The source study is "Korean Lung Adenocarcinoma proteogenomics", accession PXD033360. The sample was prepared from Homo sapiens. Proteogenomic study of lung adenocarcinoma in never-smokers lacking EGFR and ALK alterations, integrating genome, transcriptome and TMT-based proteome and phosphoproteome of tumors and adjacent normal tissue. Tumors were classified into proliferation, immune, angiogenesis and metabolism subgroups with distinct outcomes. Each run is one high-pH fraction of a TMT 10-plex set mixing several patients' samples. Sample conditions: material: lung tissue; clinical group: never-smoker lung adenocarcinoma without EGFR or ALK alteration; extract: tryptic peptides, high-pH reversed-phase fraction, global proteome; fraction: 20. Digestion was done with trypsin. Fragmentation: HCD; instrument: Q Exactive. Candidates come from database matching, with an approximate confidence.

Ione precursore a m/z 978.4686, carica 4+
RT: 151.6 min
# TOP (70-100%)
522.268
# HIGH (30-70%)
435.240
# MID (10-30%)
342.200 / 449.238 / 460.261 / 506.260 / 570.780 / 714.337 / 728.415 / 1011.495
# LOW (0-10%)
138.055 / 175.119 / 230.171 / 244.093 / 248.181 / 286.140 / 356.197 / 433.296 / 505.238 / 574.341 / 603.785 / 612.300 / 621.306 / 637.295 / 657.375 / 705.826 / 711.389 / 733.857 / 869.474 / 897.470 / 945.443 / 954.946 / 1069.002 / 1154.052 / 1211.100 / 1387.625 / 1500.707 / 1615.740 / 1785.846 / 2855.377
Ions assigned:
m/z 175.119: y(1) +R
m/z 522.268: y(4) +PSY
m/z 637.295: y(5) +D
m/z 733.857: y(12)++
m/z 954.946: y(17)++
m/z 1011.495: y(18)++ +I
m/z 1069.002: y(19)++ +D
m/z 1154.052: y(21)++ +GL
m/z 460.261: b(2) +[TMT6plex]-TE
m/z 505.238: y(4)-NH3
m/z 711.389: b(5)-CH4SO
m/z 897.470: b(6)-CH4SO
m/z 244.093: internal NE
m/z 286.140: internal DLG
m/z 342.200: internal LDI
m/z 230.171: tag ion
First choice: [TMT6plex]-TEPM[Oxidation]AWNETADLGLDIGAQGEPLGYRQDDPSYR - 0.90
Modified residues: a TMT 6/10/11-plex tag on the N-terminus and oxidation on M4; Mass error: +3.4 ppm; Bond coverage: 9 of 32; Source protein: Catenin beta-1 (CTNNB1, P35222); Observed mass: 3909.845 Da